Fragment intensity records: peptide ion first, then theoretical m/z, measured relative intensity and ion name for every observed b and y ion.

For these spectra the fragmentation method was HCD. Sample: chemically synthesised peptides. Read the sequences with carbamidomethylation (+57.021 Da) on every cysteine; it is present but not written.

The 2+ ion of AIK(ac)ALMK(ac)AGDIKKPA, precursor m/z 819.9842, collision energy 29
187.1077,96 [y2];
315.2027,31 [y3];
355.2340,100 [b3];
426.2711,56 [b4];
443.2976,14 [y4];
539.3552,32 [b5];
556.3817,20 [y5];
642.8708,8 [y12(2+)];
670.3956,13 [b6];
727.9236,42 [y13(2+)];
728.4301,37 [y7];
799.4672,35 [y8];
840.5012,28 [b7];
911.5383,26 [b8];
969.5728,29 [y9];
1083.5867,20 [b10];
1100.6133,31 [y10];
1213.6973,35 [y11];
1284.7344,34 [y12];
1452.8607,33 [b13];
1454.8400,8 [y13]

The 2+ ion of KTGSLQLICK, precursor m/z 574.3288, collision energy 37
147.1128,23 [y1];
230.1499,6 [b2];
307.1435,100 [y2];
308.1767,4 [b6(2+)];
374.2034,2 [b4];
420.2275,26 [y3];
533.3116,22 [y4];
615.3461,19 [b6];
661.3702,7 [y5];
728.4301,25 [b7];
774.4542,6 [y6];
841.5142,11 [b8];
861.4863,5 [y7];
918.5077,28 [y8];
1001.5448,6 [b9];
1019.5554,30 [y9]

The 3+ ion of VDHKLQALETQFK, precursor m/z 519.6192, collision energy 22
147.1128,9 [y1];
215.1026,25 [b2];
294.1812,8 [y2];
352.1616,6 [b3];
361.2032,6 [b6(2+)];
383.2107,6 [y6(2+)];
396.7218,23 [b7(2+)];
418.7292,2 [y7(2+)];
422.2398,2 [y3];
453.2638,38 [b8(2+)];
480.2565,3 [b4];
482.7585,2 [y8(2+)];
517.7851,23 [b9(2+)];
523.2875,25 [y4];
539.3006,3 [y9(2+)];
568.3090,4 [b10(2+)];
593.3406,4 [b5];
603.3481,20 [y10(2+)];
632.3383,12 [b11(2+)];
652.3301,46 [y5];
671.8775,100 [y11(2+)];
705.8724,8 [b12(2+)];
721.3992,5 [b6];
729.3910,53 [y12(2+)];
765.4141,20 [y6];
792.4363,4 [b7];
836.4512,18 [y7];
964.5098,2 [y8];
1077.5939,3 [y9]

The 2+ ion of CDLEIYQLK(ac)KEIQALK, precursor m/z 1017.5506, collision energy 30
147.1128,16 [y1];
260.1969,20 [y2];
276.0649,51 [b2];
331.2340,28 [y3];
389.1489,51 [b3];
459.2926,23 [y4];
518.1915,100 [b4];
572.3766,15 [y5];
631.2756,34 [b5];
701.4192,26 [y6];
702.4165,23 [y11(2+)];
731.8660,16 [b11(2+)];
758.9585,18 [y12(2+)];
794.3389,13 [b6];
823.4798,6 [y13(2+)];
829.5142,26 [y7];
852.4373,5 [b13(2+)];
880.0219,17 [y14(2+)];
922.3975,5 [b7];
999.6197,40 [y8];
1035.4816,7 [b8];
1112.7037,26 [y9];
1205.5870,5 [b9];
1240.7623,24 [y10];
1403.8257,48 [y11];
1516.9098,15 [y12];
1774.9044,5 [b14]

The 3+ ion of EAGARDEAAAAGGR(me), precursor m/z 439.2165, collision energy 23
187.6110,11 [y4(2+)];
189.1346,2 [y1];
201.0870,5 [b2];
223.1295,16 [y5(2+)];
246.1561,5 [y2];
258.6481,6 [y6(2+)];
300.6404,2 [b6(2+)];
303.1775,80 [y3];
374.2146,100 [y4];
400.6803,4 [b8(2+)];
436.1989,9 [b9(2+)];
445.2518,81 [y5];
471.7174,4 [b10(2+)];
494.2520,3 [y10(2+)];
507.2360,2 [b11(2+)];
516.2889,30 [y6];
529.7705,3 [y11(2+)];
558.2812,55 [y12(2+)];
587.3260,4 [y7];
593.7998,13 [y13(2+)];
600.2736,2 [b6];
729.3162,4 [b7];
800.3533,12 [b8];
871.3904,12 [b9];
942.4276,5 [b10]

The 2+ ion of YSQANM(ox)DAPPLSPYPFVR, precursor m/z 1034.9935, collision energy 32
175.1190,10 [y1];
274.1874,1 [y2];
379.1612,5 [b3];
450.1983,4 [b4];
518.3085,17 [y4];
586.8268,15 [y10(2+)];
681.3719,2 [y5];
711.2767,2 [b6];
778.4246,28 [y6];
826.3036,4 [b7];
865.4567,22 [y7];
897.3407,8 [b8];
1075.5935,17 [y9];
1172.6462,100 [y10];
1243.6833,17 [y11];
1358.7103,10 [y12];
1505.7457,2 [y13];
1619.7887,2 [y14]

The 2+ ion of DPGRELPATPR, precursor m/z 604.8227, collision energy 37
175.1190,3 [y1];
272.1717,2 [y2];
541.3093,7 [y5];
547.3093,100 [y10(2+)];
654.3933,2 [y6];
783.4359,3 [y7]

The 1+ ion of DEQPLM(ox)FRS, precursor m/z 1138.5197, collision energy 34
245.0768,30 [b2];
262.1510,26 [y2];
373.1354,100 [b3];
409.2194,67 [y3];
470.1881,63 [b4];
556.2548,7 [y4];
583.2722,33 [b5];
766.3916,15 [y6];
877.3760,7 [b7];
894.4502,33 [y7];
1023.4928,63 [y8];
1033.4772,19 [b8]

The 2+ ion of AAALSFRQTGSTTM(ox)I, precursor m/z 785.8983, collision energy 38
143.0815,63 [b2];
214.1186,100 [b3];
279.1373,68 [y2];
327.2027,9 [b4];
380.1850,9 [y3];
414.2347,10 [b5];
717.4042,21 [b7];
845.4628,9 [b8];
946.5105,19 [b9];
1003.5320,19 [b10];
1010.4935,8 [y9];
1090.5640,17 [b11];
1157.5619,9 [y10];
1191.6117,13 [b12];
1244.5940,9 [y11];
1292.6593,14 [b13]

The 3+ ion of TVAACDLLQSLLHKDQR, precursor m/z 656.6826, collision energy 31
175.1190,7 [y1];
201.1234,54 [b2];
272.1605,20 [b3];
303.1775,57 [y2];
343.1976,3 [b4];
418.2045,9 [y3];
498.7829,3 [y8(2+)];
503.2282,5 [b5];
546.2994,11 [y4];
562.8122,5 [y9(2+)];
619.3542,11 [y10(2+)];
675.8962,15 [y11(2+)];
683.3583,20 [y5];
733.4097,17 [y12(2+)];
796.4424,12 [y6];
813.4250,35 [y13(2+)];
848.9436,30 [y14(2+)];
884.4622,100 [y15(2+)];
909.5265,6 [y7];
933.9963,2 [y16(2+)];
996.5585,16 [y8];
1124.6171,13 [y9];
1237.7012,7 [y10]

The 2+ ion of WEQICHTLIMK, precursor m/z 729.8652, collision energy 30
147.1128,62 [y1];
278.1533,100 [y2];
316.1292,54 [b2];
391.2374,17 [y3];
444.1878,51 [b3];
504.3214,8 [y4];
534.7502,7 [b8(2+)];
557.2719,5 [b4];
572.3043,25 [y9(2+)];
605.3691,18 [y5];
636.8256,32 [y10(2+)];
742.4280,29 [y6];
902.4587,80 [y7];
955.4091,9 [b7];
1015.5427,56 [y8];
1068.4932,32 [b8];
1143.6013,50 [y9];
1181.5771,36 [b9];
1272.6439,23 [y10];
1312.6177,21 [b10]